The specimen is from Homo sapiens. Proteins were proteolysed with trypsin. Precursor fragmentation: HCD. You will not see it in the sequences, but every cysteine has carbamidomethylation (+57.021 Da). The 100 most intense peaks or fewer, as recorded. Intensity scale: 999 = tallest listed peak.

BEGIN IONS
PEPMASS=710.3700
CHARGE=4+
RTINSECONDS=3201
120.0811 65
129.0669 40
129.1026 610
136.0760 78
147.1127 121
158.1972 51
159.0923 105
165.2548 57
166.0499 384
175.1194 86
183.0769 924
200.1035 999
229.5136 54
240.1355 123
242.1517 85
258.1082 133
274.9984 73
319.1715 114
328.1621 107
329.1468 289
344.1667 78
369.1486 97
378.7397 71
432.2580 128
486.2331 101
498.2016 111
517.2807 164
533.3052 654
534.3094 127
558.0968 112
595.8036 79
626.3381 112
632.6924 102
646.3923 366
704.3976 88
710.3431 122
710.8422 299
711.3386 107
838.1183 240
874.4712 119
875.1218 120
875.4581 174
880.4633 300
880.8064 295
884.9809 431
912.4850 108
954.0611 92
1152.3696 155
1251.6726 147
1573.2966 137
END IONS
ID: AQQEAWVEKPSFGKPLEEHLTISGR isolated at M+1 (confidence 0.90)
PTMs: none
Backbone bonds with an ion: 9 of 24
Protein match: Rho GTPase-activating protein 44 (ARHGAP44, Q17R89)
Organism: Homo sapiens
Observed mass: 2837.451 Da (M+1 peak)
Marked peaks:
mz,ion
175.1194,y1
319.1715,y3
432.2580,y4
533.3052,y5
646.3923,y6
912.4850,y8
1251.6726,y11
626.3381,y11++
200.1035,b2
328.1621,b3
183.0769,b2-NH3
258.1082,int. QE
329.1468,int. QEA
486.2331,int. EAWV
517.2807,int. PSFGK
120.0811,F immonium
159.0923,W immonium
534.3094,y5 iso1